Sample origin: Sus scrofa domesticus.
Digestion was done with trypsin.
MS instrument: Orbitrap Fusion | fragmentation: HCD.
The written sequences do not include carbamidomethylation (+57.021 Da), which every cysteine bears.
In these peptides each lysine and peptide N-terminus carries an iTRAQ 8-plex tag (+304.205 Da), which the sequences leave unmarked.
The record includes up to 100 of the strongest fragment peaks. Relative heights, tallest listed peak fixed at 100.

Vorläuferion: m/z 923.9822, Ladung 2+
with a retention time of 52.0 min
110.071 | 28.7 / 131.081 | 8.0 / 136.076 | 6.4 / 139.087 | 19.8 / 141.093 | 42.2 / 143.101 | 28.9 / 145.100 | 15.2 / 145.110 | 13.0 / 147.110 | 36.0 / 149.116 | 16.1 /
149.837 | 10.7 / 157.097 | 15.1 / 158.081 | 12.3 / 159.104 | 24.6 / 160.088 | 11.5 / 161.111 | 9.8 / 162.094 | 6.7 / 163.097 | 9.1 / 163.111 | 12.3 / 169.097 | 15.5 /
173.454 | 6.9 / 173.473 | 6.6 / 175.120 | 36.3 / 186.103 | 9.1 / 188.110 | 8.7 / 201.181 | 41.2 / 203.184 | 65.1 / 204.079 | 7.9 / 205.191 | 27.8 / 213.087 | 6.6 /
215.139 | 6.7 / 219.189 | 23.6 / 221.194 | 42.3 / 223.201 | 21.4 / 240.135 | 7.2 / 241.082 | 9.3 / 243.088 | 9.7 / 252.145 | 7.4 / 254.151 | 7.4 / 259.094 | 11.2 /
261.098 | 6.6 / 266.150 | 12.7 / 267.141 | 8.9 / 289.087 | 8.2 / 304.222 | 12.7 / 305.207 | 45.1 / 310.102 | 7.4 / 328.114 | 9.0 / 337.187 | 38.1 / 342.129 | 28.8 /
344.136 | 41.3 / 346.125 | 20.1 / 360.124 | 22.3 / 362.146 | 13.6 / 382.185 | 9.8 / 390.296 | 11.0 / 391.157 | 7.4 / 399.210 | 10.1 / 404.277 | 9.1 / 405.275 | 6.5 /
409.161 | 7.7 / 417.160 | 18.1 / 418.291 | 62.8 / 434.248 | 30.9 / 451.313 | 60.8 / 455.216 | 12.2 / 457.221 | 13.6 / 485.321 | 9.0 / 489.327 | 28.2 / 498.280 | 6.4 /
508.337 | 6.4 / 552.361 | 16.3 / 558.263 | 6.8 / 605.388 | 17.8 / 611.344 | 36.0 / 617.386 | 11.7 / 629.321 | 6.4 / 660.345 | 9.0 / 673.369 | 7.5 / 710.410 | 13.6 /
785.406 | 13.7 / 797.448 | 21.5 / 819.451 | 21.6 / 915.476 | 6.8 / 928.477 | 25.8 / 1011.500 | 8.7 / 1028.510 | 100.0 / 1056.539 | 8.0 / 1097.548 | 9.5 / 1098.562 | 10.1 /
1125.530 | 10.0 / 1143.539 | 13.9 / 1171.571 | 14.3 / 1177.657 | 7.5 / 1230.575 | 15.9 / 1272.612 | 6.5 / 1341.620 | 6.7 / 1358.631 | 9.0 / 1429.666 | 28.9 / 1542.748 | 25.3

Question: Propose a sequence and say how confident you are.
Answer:
1) LAQSN[Deamidated]GWGVMVSHR [high]

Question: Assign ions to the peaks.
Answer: y1 175.120 | y3 399.210 | y4 498.280 | y5 629.321 | y7 785.406 | y9 1028.510 | y10 1143.539 | y11 1230.575 | y12 1358.631 | y13 1429.666 | b1 418.291 | b2 489.327 | b3 617.386 | b5 819.451 | y3-NH3 382.185 | y10-H2O 1125.530 | y12-NH3 1341.620 | a1 390.296 | p-NH3^2 915.476 | immonium H 110.071

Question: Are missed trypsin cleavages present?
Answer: It has none.

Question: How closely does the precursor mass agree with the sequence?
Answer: Theoretical m/z = 923.9804, thus error = +1.9 ppm.